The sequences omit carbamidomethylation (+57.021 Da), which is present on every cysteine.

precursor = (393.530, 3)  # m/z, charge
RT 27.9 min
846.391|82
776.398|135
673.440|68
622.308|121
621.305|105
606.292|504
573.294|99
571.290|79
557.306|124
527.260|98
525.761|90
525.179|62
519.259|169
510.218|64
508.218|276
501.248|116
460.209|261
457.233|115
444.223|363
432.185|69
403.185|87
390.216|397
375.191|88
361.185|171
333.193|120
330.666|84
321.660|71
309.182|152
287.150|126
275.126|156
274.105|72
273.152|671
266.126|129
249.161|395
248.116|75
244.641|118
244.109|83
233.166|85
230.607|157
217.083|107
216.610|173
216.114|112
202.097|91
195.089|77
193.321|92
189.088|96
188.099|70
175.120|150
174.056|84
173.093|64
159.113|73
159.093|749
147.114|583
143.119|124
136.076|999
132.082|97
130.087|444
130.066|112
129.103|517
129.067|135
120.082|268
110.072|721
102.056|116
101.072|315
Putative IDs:
1. GAHHGLSEGWK (prob. 0.99)
Modified residues: none
Monoisotopic mass: 1177.5629 Da
Share of listed intensity explained: 58%
Cleavages seen: 9 of 10
Protein: Suprabasin (SBSN, Q6UWP8)
Protein positions: 209-219
Order taken from the database: G1-A2
Peak identities: a2 (101.07); imm(E) (102.06); imm(H) (110.07); b2 (129.07); y1-H2O (129.10); y1-NH3 (130.09); y1 (147.11); imm(W) (159.09); int. SE-CO (189.09); int. HG (195.09); b4(2+) (202.10); int. GW-CO (216.11); int. SE (217.08); b5(2+) (230.61); int. GW (244.11); b3-H2O (248.12); b3 (266.13); int. SEG (274.11); int. HH (275.13); b6(2+) (287.15); b7-H2O(2+) (321.66); b7(2+) (330.67); y2 (333.19); a4 (375.19); y3 (390.22); b4 (403.19); y8(2+) (457.23); b5 (460.21); y4-H2O (501.25); y4 (519.26); y9(2+) (525.76); b6 (573.29); y5 (606.29); y7 (776.40); b9 (846.39)

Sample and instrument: Organism of origin: Homo sapiens. Experimental condition: material: saliva; clinical group: healthy; fraction: 1. Dissociation method: HCD.